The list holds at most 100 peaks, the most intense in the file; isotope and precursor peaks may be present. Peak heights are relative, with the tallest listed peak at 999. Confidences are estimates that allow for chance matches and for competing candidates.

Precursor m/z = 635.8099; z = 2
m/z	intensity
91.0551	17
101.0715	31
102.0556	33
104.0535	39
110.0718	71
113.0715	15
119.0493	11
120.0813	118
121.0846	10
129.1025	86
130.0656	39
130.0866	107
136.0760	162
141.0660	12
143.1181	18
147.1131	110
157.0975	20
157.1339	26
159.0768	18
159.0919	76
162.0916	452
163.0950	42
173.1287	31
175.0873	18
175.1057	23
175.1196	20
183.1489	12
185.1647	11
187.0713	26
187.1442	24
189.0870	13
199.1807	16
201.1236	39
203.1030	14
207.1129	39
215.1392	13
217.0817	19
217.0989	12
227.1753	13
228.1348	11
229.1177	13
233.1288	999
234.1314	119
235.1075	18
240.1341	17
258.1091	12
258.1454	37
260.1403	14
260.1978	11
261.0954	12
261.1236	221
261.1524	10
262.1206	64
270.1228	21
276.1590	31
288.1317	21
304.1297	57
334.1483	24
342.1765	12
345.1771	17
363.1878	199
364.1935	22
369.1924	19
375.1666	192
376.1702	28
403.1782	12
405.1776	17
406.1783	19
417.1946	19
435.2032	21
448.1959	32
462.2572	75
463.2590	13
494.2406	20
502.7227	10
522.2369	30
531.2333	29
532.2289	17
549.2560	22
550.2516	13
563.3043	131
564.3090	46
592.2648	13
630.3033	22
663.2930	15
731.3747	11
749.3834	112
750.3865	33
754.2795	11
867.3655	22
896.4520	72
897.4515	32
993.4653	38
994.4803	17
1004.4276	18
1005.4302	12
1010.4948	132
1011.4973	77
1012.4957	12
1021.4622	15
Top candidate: [+26.0157]-AYNFWTVSEK (0.85) / anything else (0.15)
Mods: an acetaldehyde adduct on the N-terminus; Precursor error: +1.8 ppm; Share of listed intensity explained: 69%; Backbone bonds with an ion: 8 of 9; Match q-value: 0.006; Order not fixed by the main ion series: A1-Y2
Annotation:
* 233.1288 = a2
* 261.1236 = b2
* 363.1878 = y3
* 375.1666 = b3
* 136.0760 = Y immonium
* 1010.4948 = y8
* 563.3043 = y5
* 234.1314 = a2 13C
* 120.0813 = F immonium
* 749.3834 = y6
* 147.1131 = y1
* 130.0866 = y1-NH3
* 129.1025 = y1-H2O
* 1011.4973 = y8 13C
* 159.0919 = W immonium
* 462.2572 = y4
* 896.4520 = y7
* 262.1206 = int. NF
* 564.3090 = y5 13C
* 201.1236 = int. TV
* 993.4653 = y8-NH3
* 258.1454 = y2-H2O
* 102.0556 = E immonium
* 750.3865 = y6 13C
* 897.4515 = y7 13C
* 448.1959 = int. NFW
* 173.1287 = int. TV-CO
* 276.1590 = y2
* 522.2369 = b4
* 376.1702 = b3 13C
* 364.1935 = y3 13C
* 435.2032 = int. FWT
* 494.2406 = a4
* 217.0817 = int. SE
* 417.1946 = int. FWT-H2O
* 345.1771 = y3-H2O
* 189.0870 = int. SE-CO
* 463.2590 = y4 13C
* 1012.4957 = y8 13C2
* 731.3747 = y6-H2O
* 121.0846 = F immonium 13C

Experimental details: Peptides were generated by digestion with trypsin. The peptide ions were fragmented by HCD.